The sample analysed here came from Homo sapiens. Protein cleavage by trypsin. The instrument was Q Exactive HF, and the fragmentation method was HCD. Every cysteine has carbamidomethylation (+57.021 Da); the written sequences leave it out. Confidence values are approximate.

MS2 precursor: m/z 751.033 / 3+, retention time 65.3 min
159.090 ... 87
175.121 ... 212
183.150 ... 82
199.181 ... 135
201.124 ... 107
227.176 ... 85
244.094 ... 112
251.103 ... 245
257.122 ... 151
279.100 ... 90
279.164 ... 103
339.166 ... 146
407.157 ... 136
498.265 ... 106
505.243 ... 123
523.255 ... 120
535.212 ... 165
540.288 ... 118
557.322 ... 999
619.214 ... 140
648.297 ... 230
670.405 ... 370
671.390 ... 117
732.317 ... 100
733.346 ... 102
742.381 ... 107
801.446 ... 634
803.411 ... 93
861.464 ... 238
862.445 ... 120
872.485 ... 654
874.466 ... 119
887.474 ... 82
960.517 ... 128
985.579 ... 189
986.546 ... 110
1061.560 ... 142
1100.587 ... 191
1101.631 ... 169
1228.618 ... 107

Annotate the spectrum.
175.121 -> y1 +R; 557.322 -> y4 +PWV; 279.164 -> y4++; 670.405 -> y5 +L; 801.446 -> y6 +M; 872.485 -> y7 +A; 985.579 -> y8 +L; 1100.587 -> y9 +D; 279.100 -> b2 +DY; 407.157 -> b3 +Q; 535.212 -> b4 +Q; 648.297 -> b5 +L; 540.288 -> y4-NH3; 251.103 -> a2; 244.094 -> int(QD); 159.090 -> immonium W

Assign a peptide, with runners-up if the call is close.
DYQQLCSQQDLAMLPWVR [very high]